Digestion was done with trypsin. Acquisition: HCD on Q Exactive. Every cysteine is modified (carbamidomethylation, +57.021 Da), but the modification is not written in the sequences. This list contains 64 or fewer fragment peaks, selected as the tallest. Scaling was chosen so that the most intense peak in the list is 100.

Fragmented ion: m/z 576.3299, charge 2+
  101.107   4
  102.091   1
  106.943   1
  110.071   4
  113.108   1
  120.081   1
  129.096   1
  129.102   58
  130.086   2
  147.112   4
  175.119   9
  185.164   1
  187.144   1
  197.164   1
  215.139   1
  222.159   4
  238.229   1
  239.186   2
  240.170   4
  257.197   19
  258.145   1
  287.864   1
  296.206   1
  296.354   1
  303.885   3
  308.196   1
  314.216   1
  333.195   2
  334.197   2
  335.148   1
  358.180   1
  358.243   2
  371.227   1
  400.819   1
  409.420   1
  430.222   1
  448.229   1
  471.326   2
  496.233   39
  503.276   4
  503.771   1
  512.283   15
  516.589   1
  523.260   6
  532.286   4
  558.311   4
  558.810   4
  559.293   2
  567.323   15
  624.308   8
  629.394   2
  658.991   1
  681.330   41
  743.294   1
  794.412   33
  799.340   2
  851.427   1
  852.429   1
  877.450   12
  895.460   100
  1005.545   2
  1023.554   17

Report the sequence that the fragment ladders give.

The precursor m/z of 576.3299 at charge 2+ translates to a neutral mass of 1150.645 Da.

y-ion ladder, read starting at the C-terminus, from H2O plus a proton (19.018):
y1 175.119: +156.101 = R
y ion 523.260: +348.141 = a stretch that the mass alone does not identify
y ion 624.308: +101.048 = T
y ion 681.330: +57.022 = G
y ion 794.412: +113.082 = L/I
y ion 895.460: +101.048 = T
y ion 1023.554: +128.094 = K
The whole peptide (MH+) lies 128.10 above the last y ion, matching K

Stepping through the b ions from the N-terminus, beginning from a proton (1.007):
b2 257.197: +256.190 = perhaps K + K
b3 358.243: +101.046 = T
b4 471.326: +113.083 = L/I
b6 629.394: +158.068 = possibly A + S, or G + T (order not shown)

Sequence with mass gaps: KKTLGT[gap 348.141]R. L stands for leucine or isoleucine, which have the same mass.

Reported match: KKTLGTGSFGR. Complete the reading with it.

348.141 = GSFG (calculated 348.143)
Peptide mass: 1150.646 Da (calculated).

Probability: 99%
Assignments: a1 (101.107), imm(F) (120.081), y1 (175.119), internal TL-28 (187.144), internal TL (215.139), b2-18 (239.186), b2-17 (240.170), b2 (257.197), b3 (358.243), y9(2+) (448.229), b4 (471.326), y10-18(2+) (503.276), y10-17(2+) (503.771), y10(2+) (512.283), y5 (523.260), prec-18(2+) (567.323), y6 (624.308), b6 (629.394), y7 (681.330), y8 (794.412), y9-18 (877.450), y9 (895.460), y10-18 (1005.545), y10 (1023.554)